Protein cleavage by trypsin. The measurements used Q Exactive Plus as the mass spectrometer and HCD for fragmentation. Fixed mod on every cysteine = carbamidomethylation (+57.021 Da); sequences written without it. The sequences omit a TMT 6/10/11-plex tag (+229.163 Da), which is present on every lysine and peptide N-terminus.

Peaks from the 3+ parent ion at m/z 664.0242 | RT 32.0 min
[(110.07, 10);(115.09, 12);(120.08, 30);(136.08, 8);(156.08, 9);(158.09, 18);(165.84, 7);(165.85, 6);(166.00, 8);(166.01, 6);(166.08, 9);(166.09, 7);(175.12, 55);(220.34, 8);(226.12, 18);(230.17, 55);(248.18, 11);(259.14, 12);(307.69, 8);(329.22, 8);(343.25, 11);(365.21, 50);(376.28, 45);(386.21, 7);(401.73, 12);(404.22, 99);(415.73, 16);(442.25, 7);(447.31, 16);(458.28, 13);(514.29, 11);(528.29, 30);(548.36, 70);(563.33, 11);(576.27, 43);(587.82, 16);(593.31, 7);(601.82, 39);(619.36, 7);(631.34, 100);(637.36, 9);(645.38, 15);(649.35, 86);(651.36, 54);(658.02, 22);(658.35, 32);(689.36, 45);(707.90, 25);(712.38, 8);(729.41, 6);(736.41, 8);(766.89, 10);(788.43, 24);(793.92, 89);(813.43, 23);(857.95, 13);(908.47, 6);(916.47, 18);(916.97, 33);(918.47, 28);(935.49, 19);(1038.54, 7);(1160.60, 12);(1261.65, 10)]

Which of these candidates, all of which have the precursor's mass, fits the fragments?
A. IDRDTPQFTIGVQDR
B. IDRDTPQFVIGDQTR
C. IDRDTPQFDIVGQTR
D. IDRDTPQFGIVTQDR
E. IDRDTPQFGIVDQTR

Answer: B, IDRDTPQFVIGDQTR. Number of matched b and y ions: 17 for A, 23 for B, 19 for C, 17 for D and 20 for E.

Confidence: 0.99
What each peak is:
- F immonium, 120.08
- y1-NH3, 158.09
- y1, 175.12
- int(PQ), 226.12
- intact tag, 230.17
- y2-NH3, 259.14
- b3^2, 307.69
- b1, 343.25
- b4^2, 365.21
- y3-H2O, 386.21
- y3, 404.22
- b5^2, 415.73
- b2, 458.28
- b7^2, 528.29
- y5, 576.27
- b8-NH3^2, 593.31
- b8^2, 601.82
- b9^2, 651.36
- parent-H2O^3, 658.02
- parent-NH3^3, 658.35
- y6, 689.36
- b10^2, 707.90
- b4-NH3, 712.38
- b4, 729.41
- b11^2, 736.41
- y13^2, 766.89
- y7, 788.43
- b12^2, 793.92
- b5-NH3, 813.43
- b13^2, 857.95
- b14^2, 908.47
- y8-NH3, 918.47
- y8, 935.49
- b7-NH3, 1038.54
- y10, 1160.60
- y11, 1261.65